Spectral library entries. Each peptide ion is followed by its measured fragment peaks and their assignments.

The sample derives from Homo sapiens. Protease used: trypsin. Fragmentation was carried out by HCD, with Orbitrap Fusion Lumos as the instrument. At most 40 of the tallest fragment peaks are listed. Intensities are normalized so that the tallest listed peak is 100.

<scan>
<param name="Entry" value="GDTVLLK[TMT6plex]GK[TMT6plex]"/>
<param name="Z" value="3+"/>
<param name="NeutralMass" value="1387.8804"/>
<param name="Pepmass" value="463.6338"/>
<mzs>859.5972 858.5952 746.5142 745.5110 700.4092 633.4302 632.4277 617.8690 617.3659 616.8636 584.4323 572.8530 558.3992 529.3338 508.8655 508.3640 471.3495 452.3238 451.8234 433.2975 395.7819 386.2608 376.2763 355.1622 345.7274 327.1668 309.1564 283.1404 274.1036 256.0930 230.1704 228.0979 201.1232 185.1652 178.3192 175.1190 173.1284 155.1179 120.0808 110.0712</mzs>
<intensities>19 13 13 8 4 10 6 9 9 6 6 3 13 3 100 5 5 77 4 43 54 7 9 9 8 12 4 3 19 20 36 4 4 3 3 5 13 3 3 4</intensities>
<label>"" "" "" "" "" "" "" "" "" "" "LLK[TMT6plex] internal" "" "y6^2" "" "y5^2" "" "LK[TMT6plex] internal" "y4^2" "" "y2" "y3^2" "" "y1" "b4-H2O" "" "" "" "" "b3" "b3-H2O" "intact tag" "" "TV internal" "" "" "" "TV-CO internal" "" "" ""</label>
</scan>
Confidence: almost certain, 99%

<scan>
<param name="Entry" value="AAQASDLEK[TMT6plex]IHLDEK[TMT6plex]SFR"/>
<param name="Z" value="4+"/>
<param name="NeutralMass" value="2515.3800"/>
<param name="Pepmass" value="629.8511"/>
<mzs>1123.6359 1100.5984 1045.0758 1044.5763 1009.5559 908.5238 866.5258 860.5067 843.4722 792.4477 792.1126 786.4390 786.1085 749.4270 743.7578 726.0823 725.7482 697.0710 696.7361 687.3923 658.3942 620.6993 603.5884 590.3322 590.0834 589.8340 577.6841 562.3223 448.2658 383.7440 376.2775 282.1093 271.1404 230.1705 200.1030 178.3282 175.1188 143.0814 115.0864 110.0711</mzs>
<intensities>11 12 25 10 15 9 14 10 11 32 19 46 10 97 14 100 65 30 18 11 42 12 12 46 42 17 15 26 40 9 17 16 17 38 13 16 16 16 24 16</intensities>
<label>"y7" "" "" "" "" "" "" "" "" "y16^3 isotope" "y16^3" "" "" "y15^3" "" "y14^3 isotope" "y14^3" "y13^3 isotope" "y13^3" "y9^2" "y12^3" "y11^3" "" "" "" "" "y10^3" "y7^2" "y5^2" "y4^2" "" "" "b3" "intact tag" "AQ internal" "" "y1" "b2" "a2" "imm(H)"</label>
</scan>
Confidence: almost certain, 99%

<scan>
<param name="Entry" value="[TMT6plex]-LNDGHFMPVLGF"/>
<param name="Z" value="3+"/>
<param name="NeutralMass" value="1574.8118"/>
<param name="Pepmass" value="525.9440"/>
<mzs>1044.5077 951.4548 913.4679 886.4990 885.4762 766.4009 757.4623 754.3792 738.4089 644.3788 629.3441 624.8706 620.8198 616.3850 607.3118 606.3077 589.3527 572.3239 571.2864 553.8339 545.3130 522.7599 513.7551 508.7617 457.2398 443.2425 383.7061 369.7088 344.2134 277.1182 230.1703 223.1077 198.0873 197.1283 178.3318 177.1022 169.1335 166.0862 120.0808 110.0712</mzs>
<intensities>15 13 13 6 5 28 11 7 4 23 23 5 6 6 18 17 5 8 8 5 7 43 4 7 85 19 100 33 4 7 6 26 6 6 9 17 17 52 71 11</intensities>
<label>"b7" "" "b6" "" "a6" "b5" "" "" "a5" "" "b4" "" "b9^2" "" "" "" "" "b3" "b8^2" "" "" "b7^2" "b7-H2O^2" "" "b6^2" "" "b5^2" "" "" "" "intact tag" "y2" "" "PV internal" "" "" "PV-CO internal" "y1" "imm(F)" "imm(H)"</label>
</scan>
Confidence: almost certain, 99%